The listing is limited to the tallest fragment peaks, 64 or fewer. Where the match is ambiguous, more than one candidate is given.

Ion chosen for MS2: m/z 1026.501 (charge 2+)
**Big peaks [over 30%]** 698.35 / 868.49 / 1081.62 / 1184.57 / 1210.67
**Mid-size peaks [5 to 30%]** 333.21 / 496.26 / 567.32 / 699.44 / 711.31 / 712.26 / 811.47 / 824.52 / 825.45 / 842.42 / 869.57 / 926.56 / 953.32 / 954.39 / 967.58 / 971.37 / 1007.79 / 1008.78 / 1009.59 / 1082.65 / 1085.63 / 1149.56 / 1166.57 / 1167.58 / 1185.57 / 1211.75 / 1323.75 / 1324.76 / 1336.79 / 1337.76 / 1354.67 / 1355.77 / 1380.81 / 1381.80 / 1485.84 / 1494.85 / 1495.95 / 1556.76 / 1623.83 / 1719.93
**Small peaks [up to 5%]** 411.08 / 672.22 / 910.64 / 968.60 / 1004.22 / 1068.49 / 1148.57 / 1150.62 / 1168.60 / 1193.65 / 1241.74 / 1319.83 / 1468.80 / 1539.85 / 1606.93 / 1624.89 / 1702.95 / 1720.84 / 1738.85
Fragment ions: 333.21 is y3 | 411.08 is b4-H2O | 496.26 is y4 | 567.32 is y5 | 672.22 is b6 | 698.35 is y6 | 699.44 is y6+i | 711.31 is b7-H2O | 811.47 is y7 | 824.52 is b8-H2O | 842.42 is b8 | 868.49 is y8 | 869.57 is y8+i | 926.56 is y17²⁺ | 954.39 is b9-NH3 | 967.58 is y9 | 968.60 is y9+i | 971.37 is b9 | 1068.49 is b10-NH3 | 1081.62 is y10 | 1082.65 is y10+i | 1085.63 is b10 | 1166.57 is b11-H2O | 1184.57 is b11 | 1185.57 is b11+i | 1193.65 is y11-NH3 | 1210.67 is y11 | 1211.75 is y11+i | 1241.74 is b12 | 1323.75 is y12 | 1324.76 is y12+i | 1336.79 is b13-H2O | 1337.76 is b13-NH3 | 1354.67 is b13 | 1355.77 is b13+i | 1380.81 is y13 | 1381.80 is y13+i | 1468.80 is b14-NH3 | 1485.84 is b14 | 1494.85 is y14 | 1495.95 is y14+i | 1539.85 is b15-NH3 | 1556.76 is b15 | 1606.93 is y15-NH3 | 1623.83 is y15 | 1624.89 is y15+i | 1719.93 is b16 | 1738.85 is y16
Suggested sequence: EALDENGLENVGIMAYSVK (confidence 0.99)
Molecular formula: C88H142N22O32S; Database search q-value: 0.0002; Species: Clostridioides difficile

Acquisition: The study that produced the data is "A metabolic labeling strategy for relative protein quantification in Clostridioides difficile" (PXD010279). The sample comes from Clostridioides difficile 630. The sample: strain: 630Δerm; material: cells; extract: cytosolic protein fraction; medium: brain heart infusion (BHI) complex medium; time: late exponential phase; internal standard: 15N-labelled cells grown on 15N-CDCM. Digestion protease: trypsin. The instrument in this experiment was LTQ Orbitrap Velos; ions were fragmented by CID. Fragment tolerance: 0.5 m/z.